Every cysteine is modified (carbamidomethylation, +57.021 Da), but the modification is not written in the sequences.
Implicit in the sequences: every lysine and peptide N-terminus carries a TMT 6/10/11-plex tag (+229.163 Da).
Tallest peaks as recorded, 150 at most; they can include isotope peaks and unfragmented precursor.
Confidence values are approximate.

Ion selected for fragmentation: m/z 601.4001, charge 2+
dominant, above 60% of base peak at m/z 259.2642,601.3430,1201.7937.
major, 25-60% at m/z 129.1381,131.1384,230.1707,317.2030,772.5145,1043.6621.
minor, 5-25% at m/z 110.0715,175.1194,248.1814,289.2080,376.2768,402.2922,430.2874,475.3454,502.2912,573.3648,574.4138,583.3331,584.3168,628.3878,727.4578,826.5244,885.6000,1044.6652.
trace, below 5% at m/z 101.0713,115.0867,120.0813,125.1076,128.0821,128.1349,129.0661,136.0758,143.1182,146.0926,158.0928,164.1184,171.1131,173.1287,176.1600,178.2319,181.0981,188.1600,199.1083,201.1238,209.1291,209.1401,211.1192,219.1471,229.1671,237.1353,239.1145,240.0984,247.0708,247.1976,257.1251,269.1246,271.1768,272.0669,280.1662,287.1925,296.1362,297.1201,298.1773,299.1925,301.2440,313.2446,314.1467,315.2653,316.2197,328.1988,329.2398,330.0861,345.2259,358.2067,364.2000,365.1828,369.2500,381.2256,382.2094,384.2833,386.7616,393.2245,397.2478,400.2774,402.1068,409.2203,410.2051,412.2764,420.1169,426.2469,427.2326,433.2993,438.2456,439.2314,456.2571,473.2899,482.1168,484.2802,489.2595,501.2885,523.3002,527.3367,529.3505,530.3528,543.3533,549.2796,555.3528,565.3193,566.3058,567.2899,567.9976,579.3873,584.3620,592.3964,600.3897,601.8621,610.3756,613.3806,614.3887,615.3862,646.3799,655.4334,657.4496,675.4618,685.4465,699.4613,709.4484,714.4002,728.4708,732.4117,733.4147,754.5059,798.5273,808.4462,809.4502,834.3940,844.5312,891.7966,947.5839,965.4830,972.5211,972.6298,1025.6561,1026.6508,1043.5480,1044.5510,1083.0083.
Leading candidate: SLPTVVK (0.99)
Mods: only the fixed ones | Formula: C50[13C]8H102N10[15N]2O14 | Mass error: +0.7 ppm | Intensity explained: 49% | Backbone bonds with an ion: 6 of 6 | From protein: UPF0354 protein YtpQ (ytpQ, O34496) | Residues: 158-164 | Protein's organism: Bacillus subtilis | Precursor neutral mass: 1200.786 Da
Ions assigned: y1+ +K at 376.2768; y2+ +V at 475.3454; y3+ +V at 574.4138; y4+ +T at 675.4618; y5+ +P at 772.5145; y5++ at 386.7616; y6+ +L at 885.6000; b1+ +S at 317.2030; b2+ +L at 430.2874; b3+ +P at 527.3367; b4+ +T at 628.3878; b5+ +V at 727.4578; b6+ +V at 826.5244; y4-H2O+ at 657.4496; y5-H2O+ at 754.5059; b2-H2O+ at 412.2764; b4-H2O+ at 610.3756; b5-H2O+ at 709.4484; a1+ at 289.2080; a2+ at 402.2922; a4+ at 600.3897; a5+ at 699.4613; a6+ at 798.5273; precursor-H2O++ at 592.3964; precursor+ at 1201.7937; internal PTV-H2O at 280.1662; internal PTV at 298.1773; internal PTVV at 397.2478; tag ion at 230.1707; tag reporter at 128.1349; tag reporter at 129.1381; tag reporter at 131.1384

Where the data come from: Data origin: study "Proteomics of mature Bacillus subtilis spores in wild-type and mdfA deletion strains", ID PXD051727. The analysed material came from Bacillus subtilis PY79. Recorded for this sample: strain: PY79; material: mature spores; extract: high pH reversed-phase peptide fraction; fraction: 6. The peptides result from digestion with trypsin. The instrument in this experiment was Orbitrap Fusion.